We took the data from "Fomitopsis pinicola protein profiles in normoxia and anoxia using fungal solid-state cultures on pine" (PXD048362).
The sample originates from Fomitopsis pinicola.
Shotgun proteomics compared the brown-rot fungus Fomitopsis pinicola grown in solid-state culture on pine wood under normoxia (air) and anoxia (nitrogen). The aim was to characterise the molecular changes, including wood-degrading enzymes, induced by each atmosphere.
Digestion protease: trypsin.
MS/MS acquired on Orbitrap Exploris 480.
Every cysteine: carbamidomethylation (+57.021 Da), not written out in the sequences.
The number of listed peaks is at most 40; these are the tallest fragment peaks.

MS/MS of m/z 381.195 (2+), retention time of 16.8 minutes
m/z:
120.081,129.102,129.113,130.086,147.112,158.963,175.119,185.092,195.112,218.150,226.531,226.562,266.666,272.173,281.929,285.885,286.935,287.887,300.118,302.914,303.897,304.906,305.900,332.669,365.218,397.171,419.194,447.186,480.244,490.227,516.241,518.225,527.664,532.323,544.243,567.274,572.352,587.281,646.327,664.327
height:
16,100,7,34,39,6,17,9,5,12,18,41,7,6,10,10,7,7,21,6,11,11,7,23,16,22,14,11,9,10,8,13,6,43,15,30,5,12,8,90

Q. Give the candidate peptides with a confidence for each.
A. {"PPSDFAK": 0.99}

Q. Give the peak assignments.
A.
120.081 → F immonium
129.102 → y1-H2O
130.086 → y1-NH3
147.112 → y1
185.092 → internal-PS
195.112 → b2
218.150 → y2
300.118 → internal-PSD
332.669 → y6^2
365.218 → y3
397.171 → b4
447.186 → internal-PSDF
480.244 → y4
516.241 → a5
518.225 → internal-PSDFA
544.243 → b5
567.274 → y5
646.327 → y6-H2O
664.327 → y6

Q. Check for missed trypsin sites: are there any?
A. It has none.

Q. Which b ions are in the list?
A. b2, b4 and b5.

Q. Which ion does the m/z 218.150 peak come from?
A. The m/z 218.150 peak is y2, meaning the last 2 residues (AK), charge 1+.